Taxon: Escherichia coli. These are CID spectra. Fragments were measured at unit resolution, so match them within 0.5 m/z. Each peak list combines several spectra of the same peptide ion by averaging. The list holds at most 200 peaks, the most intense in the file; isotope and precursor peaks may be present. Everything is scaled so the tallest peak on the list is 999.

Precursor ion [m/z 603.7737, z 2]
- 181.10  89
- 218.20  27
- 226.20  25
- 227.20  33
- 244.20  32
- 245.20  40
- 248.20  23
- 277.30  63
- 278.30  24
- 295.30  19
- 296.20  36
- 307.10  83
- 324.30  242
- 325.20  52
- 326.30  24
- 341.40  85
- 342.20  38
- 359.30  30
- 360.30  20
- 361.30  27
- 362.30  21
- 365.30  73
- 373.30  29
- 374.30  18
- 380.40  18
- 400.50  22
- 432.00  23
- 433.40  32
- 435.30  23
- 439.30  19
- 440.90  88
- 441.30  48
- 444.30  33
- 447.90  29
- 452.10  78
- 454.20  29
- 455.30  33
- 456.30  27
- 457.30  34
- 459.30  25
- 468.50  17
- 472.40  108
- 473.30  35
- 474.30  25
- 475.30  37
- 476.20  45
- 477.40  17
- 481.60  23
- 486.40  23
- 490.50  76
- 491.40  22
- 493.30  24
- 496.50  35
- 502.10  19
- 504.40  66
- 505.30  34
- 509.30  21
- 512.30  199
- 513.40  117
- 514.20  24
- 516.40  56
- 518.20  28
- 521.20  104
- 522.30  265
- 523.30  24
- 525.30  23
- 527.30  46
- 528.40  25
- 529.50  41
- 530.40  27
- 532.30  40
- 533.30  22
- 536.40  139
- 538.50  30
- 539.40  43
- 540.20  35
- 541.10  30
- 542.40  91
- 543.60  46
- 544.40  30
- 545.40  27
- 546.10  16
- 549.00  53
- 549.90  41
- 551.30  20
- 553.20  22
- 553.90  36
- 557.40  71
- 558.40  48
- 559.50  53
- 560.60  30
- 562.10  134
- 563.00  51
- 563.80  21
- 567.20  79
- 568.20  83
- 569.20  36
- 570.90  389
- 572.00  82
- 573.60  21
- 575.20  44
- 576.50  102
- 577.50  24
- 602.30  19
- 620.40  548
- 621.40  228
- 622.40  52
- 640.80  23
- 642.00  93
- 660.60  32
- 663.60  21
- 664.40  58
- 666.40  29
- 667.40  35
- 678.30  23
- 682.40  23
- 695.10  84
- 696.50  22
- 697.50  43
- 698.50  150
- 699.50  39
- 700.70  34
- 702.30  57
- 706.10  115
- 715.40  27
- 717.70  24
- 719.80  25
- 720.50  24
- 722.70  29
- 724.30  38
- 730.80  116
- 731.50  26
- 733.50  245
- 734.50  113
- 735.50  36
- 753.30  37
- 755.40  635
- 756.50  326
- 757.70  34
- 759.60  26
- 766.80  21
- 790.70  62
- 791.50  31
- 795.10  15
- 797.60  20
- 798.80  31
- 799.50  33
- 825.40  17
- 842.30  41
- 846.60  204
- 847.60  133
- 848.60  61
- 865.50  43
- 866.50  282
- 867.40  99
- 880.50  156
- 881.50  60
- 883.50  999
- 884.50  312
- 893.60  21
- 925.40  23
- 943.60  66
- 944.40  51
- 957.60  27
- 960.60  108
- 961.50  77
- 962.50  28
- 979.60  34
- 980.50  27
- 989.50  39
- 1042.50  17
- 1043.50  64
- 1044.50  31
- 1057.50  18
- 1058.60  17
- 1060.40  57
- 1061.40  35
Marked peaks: 218.20 -> y2 +AK | 365.30 -> y3 +F | 512.30 -> y4 +F | 698.50 -> y5 +W | 755.40 -> y6 +G | 883.50 -> y7 +Q | 522.30 -> y8(2+) +C(+57.02) | 509.30 -> b4 | 842.30 -> b6 +WF | 989.50 -> b7 +F | 1060.40 -> b8 +A | 866.50 -> y7-NH3 | 307.10 -> b2-NH3 | 678.30 -> b5-NH3 | 1042.50 -> b8-H2O | 296.20 -> a2 | 699.50 -> y5 13C | 756.50 -> y6 13C | 867.40 -> y7-NH3 13C | 884.50 -> y7 13C | 1061.40 -> b8 13C
Likeliest peptide: YC(+57.02)QGWFFAK - almost certain, 99%
Mods: carbamidomethylation on C2
Molecular formula: C59H75N13O13S
Calculated mass: 1205.5328 Da
Intensity explained: 31%
Bonds covered: 8 of 8
Source protein: Probable cyclic di-GMP phosphodiesterase PdeC (pdeC, P32701)